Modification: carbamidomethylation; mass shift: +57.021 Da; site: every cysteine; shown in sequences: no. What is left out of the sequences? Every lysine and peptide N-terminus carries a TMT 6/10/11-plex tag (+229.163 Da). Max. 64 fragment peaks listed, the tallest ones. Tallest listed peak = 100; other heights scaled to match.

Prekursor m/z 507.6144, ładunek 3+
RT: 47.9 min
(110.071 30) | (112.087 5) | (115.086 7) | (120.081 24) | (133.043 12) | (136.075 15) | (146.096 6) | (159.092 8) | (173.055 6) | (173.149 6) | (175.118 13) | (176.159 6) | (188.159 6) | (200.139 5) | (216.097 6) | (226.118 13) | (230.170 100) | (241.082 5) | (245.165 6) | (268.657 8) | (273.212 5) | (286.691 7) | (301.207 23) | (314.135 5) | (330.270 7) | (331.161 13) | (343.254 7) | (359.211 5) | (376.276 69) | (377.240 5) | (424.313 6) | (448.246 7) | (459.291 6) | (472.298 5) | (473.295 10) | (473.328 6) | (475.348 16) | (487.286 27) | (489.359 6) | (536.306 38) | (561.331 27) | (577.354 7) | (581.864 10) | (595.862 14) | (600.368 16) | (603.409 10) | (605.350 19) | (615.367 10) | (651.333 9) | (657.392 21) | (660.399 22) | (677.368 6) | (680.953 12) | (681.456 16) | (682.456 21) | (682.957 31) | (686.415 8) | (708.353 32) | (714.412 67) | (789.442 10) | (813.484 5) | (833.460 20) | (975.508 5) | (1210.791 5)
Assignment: AWIGGVGDCK
ID confidence: very high, 99%
Alternative assignments: none in contention
Monoisotopic mass: 1519.8223 Da; Intensity explained: 47%; Backbone bonds with an ion: 9 of 9; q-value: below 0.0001
Assignments: 376.276 (y_1+) | 536.306 (y_2+) | 268.657 (y_2++) | 651.333 (y_3+) | 708.353 (y_4+) | 301.207 (b_1+) | 487.286 (b_2+) | 600.368 (b_3+) | 657.392 (b_4+) | 714.412 (b_5+) | 813.484 (b_6+) | 273.212 (a_1+) | 459.291 (a_2+) | 686.415 (a_5+) | 133.043 (immonium C(cam)) | 159.092 (immonium W) | 230.170 (intact tag)

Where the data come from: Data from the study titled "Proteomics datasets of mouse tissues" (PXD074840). This sample is of Mus musculus origin. Experimental condition: strain: C57BL/6N; sex: male and female mixed in TMT set. Digested with trypsin. Which instrument and fragmentation? Orbitrap Exploris 240 and HCD.